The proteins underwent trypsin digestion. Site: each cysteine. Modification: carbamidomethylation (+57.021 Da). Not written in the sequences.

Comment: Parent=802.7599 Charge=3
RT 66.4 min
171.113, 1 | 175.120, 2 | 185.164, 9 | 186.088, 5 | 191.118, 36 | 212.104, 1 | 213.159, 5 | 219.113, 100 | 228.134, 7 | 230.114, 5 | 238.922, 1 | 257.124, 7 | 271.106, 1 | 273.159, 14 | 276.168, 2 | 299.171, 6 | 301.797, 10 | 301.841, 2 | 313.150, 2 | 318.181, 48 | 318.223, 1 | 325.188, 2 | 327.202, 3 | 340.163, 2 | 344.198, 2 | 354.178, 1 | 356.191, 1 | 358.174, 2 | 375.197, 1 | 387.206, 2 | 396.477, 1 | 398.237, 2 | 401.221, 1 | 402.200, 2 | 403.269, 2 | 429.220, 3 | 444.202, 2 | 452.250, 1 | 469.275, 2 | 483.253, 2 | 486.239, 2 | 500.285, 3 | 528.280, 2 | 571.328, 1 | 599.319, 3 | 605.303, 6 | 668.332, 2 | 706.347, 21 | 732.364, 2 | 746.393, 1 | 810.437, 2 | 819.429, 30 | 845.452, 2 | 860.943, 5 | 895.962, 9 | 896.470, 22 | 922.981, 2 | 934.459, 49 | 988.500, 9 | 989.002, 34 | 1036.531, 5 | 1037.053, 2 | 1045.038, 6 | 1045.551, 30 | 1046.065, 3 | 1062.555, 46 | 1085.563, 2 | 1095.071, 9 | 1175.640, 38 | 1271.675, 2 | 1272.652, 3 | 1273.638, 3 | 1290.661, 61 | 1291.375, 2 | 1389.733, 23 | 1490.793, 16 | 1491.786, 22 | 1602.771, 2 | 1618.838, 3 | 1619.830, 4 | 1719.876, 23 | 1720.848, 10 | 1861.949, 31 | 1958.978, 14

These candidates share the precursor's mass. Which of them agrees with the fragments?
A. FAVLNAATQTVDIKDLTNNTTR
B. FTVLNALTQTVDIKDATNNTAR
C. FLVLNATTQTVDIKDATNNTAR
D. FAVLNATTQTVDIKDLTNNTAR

Answer: A
Matches among the b and y ions: 19 for A, 1 for B, 1 for C and 8 for D.

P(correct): 99%
Fragment annotation:
m/z 175.12: y1 +R
m/z 276.17: y2 +T
m/z 605.30: y5 +NNT
m/z 706.35: y6 +T
m/z 819.43: y7 +L
m/z 934.46: y8 +D
m/z 1062.56: y9 +K
m/z 1175.64: y10 +I
m/z 1290.66: y11 +D
m/z 1389.73: y12 +V
m/z 1490.79: y13 +T
m/z 1618.84: y14 +Q
m/z 1719.88: y15 +T
m/z 895.96: y16^2+ +A
m/z 1861.95: y17 +A
m/z 988.50: y18^2+ +N
m/z 1045.04: y19^2+ +L
m/z 219.11: b2 +FA
m/z 318.18: b3 +V
m/z 401.22: y7-H2O^2+
m/z 1272.65: y11-H2O
m/z 1273.64: y11-NH3
m/z 922.98: y17-NH3^2+
m/z 1958.98: y18-NH3
m/z 1036.53: y19-NH3^2+
m/z 1085.56: y20-H2O^2+
m/z 528.28: b5-NH3
m/z 599.32: b6-NH3
m/z 191.12: a2
m/z 171.11: int. AV
m/z 185.16: int. VL-CO
m/z 186.09: int. NA
m/z 212.10: int. TQ-H2O
m/z 213.16: int. VL
m/z 228.13: int. LN
m/z 230.11: int. TQ
m/z 257.12: int. NAA
m/z 299.17: int. LNA
m/z 327.20: int. VLN
m/z 358.17: int. NAAT
m/z 398.24: int. AVLN
m/z 402.20: int. ATQT
m/z 1491.79: y13 isotope
m/z 1619.83: y14 isotope